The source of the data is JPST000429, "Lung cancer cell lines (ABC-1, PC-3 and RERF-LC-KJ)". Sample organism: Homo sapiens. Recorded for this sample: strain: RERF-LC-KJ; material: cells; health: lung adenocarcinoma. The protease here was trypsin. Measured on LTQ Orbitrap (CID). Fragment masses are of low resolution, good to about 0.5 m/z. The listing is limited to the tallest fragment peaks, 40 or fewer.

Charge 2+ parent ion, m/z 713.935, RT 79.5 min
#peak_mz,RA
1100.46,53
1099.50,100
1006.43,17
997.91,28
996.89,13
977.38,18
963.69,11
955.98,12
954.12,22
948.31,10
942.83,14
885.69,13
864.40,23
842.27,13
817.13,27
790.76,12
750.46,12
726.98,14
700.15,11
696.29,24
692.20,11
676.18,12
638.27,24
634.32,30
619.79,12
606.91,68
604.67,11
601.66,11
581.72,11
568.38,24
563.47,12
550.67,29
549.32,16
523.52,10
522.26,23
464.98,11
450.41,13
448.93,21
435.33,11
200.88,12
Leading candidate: TIIPVLVGALSESK - favoured
Fragment ions: 634.32 y6 | 1099.50 y11 | 606.91 y12^2+ | 864.40 b9 | 977.38 b10 | 1100.46 y11 13C